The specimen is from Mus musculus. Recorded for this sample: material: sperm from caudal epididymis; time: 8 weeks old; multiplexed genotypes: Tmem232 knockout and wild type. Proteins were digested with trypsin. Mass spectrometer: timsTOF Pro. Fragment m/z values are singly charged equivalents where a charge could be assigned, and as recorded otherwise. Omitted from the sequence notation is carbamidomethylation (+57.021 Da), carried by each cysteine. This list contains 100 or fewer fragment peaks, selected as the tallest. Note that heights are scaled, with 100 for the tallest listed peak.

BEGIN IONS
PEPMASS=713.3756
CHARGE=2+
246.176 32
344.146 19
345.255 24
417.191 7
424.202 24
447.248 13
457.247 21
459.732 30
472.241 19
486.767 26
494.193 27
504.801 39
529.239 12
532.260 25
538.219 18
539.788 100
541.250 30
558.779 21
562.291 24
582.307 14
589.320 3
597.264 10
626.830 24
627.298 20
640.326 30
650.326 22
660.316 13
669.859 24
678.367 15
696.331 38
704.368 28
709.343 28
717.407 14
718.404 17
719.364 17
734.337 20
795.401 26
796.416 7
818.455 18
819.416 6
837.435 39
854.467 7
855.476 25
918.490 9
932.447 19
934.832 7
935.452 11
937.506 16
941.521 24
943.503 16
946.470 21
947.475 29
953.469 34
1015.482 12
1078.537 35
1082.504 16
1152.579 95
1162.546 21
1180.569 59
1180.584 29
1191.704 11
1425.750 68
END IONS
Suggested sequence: AYLHSHKDEVVK 0.99
Modified residues: none; Precursor mass error: -3.2 ppm; Share of listed intensity explained: 43%; Cleavages seen: 8 of 11; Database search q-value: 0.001; Measured neutral mass: 1424.737 Da; Specificity: one end was not made by the enzyme; Order taken from the database: A1-L3, D8-E9
Matched peaks: 344.146 internal DEV, 345.255 y3+, 472.241 internal KDEV, 532.260 b9-H2O++, 539.788 y9++, 541.250 b9++, 589.320 y5+, 640.326 b11++, 704.368 precursor-H2O++, 709.343 b6+, 717.407 y6+, 819.416 b7-H2O+, 837.435 b7+, 854.467 y7+, 935.452 b8-NH3+, 941.521 y8+, 1152.579 a10+, 1162.546 b10-H2O+, 1180.569 b10+, 1425.750 precursor+